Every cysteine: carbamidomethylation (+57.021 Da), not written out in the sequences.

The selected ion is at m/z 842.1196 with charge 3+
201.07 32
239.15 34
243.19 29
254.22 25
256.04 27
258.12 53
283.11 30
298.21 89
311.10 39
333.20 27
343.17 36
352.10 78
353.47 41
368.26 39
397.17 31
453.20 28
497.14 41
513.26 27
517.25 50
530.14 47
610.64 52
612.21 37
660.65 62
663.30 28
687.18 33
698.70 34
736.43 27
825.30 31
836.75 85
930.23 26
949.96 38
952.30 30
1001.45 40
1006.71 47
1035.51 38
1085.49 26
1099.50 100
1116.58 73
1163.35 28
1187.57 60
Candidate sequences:
  EAGAGELLLTHLPHFGVHDNLRK 90%
PTMs: none
Calculated monoisotopic mass: 2523.3346 Da
Error: +0.9 ppm
Explained intensity: 17%
Cleavages seen: 5 of 22
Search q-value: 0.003
Protein match: Probable metallo-hydrolase YhfI (yhfI, O07607)
Position in protein: 201-223
Organism: Bacillus subtilis
Measured neutral mass: 2523.337 Da
Order taken from the database: E1-A2, A4-L12, P13-H14, F15-D19, N20-K23
Assignments:
201.07 32 b2
239.15 34 none
243.19 29 none
254.22 25 none
256.04 27 none
258.12 53 b3
283.11 30 none
298.21 89 none
311.10 39 b4-H2O
333.20 27 none
343.17 36 none
352.10 78 none
353.47 41 none
368.26 39 none
397.17 31 none
453.20 28 none
497.14 41 none
513.26 27 y4-NH3
517.25 50 none
530.14 47 y4
610.64 52 none
612.21 37 none
660.65 62 y11^2
663.30 28 none
687.18 33 none
698.70 34 none
736.43 27 none
825.30 31 none
836.75 85 none
930.23 26 none
949.96 38 none
952.30 30 none
1001.45 40 none
1006.71 47 none
1035.51 38 none
1085.49 26 y9
1099.50 100 none
1116.58 73 none
1163.35 28 none
1187.57 60 none

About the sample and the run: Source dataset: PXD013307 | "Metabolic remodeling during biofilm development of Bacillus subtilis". Derived from Bacillus subtilis subsp. subtilis NCIB 3610 = ATCC 6051 = DSM 10. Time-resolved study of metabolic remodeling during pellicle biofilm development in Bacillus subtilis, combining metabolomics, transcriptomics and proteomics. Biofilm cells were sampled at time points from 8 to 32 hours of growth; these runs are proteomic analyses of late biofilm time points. Sample conditions: strain: NCIB 3610; material: pellicle biofilm cells; time: 32 h. The sample was digested using trypsin. Peptides were fragmented with HCD. Fragments were measured at unit resolution, so match them within 0.5 m/z.